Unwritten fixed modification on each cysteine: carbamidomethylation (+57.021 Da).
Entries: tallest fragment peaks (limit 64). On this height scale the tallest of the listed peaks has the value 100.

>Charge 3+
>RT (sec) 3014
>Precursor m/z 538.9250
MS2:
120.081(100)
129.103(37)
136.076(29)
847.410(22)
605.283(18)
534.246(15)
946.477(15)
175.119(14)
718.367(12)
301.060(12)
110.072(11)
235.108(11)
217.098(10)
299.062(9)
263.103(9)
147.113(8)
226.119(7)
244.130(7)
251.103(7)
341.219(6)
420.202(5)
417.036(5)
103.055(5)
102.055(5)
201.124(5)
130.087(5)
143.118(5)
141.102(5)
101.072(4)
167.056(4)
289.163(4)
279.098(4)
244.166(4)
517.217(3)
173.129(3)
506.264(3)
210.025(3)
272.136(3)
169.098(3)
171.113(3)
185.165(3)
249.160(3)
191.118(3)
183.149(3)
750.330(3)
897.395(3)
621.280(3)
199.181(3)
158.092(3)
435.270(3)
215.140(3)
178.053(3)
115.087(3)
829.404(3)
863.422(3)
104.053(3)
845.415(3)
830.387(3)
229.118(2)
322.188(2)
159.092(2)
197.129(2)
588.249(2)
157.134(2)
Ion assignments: 175.12 y1 +R, 289.16 y2 +N, 420.20 y3 +M, 534.25 y4 +N, 605.28 y5 +A, 718.37 y6 +L, 847.41 y7 +E, 946.48 y8 +V, 263.10 b2 +FD, 897.40 b7, 158.09 y1-NH3, 272.14 y2-NH3, 517.22 y4-NH3, 829.40 y7-H2O, 830.39 y7-NH3, 235.11 a2, 201.12 internal VE-CO, 229.12 internal VE, 244.13 internal DK, 251.10 internal DY-CO, 279.10 internal DY, 506.26 internal YDKV, 102.06 imm E, 104.05 imm M, 120.08 imm F, 136.08 imm Y
Candidate peptides:
  FDYDKVELANMNR: high
Modifications: none | Error: +1.5 ppm | Intensity explained: 61% | Cleavages seen: 9 of 12 | Observed mass: 1613.753 Da

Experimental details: The sample material stems from Homo sapiens. Experimental condition: material: liver tissue; method: LC-MS/MS, Q Exactive HF. The experiment used HCD for fragmentation.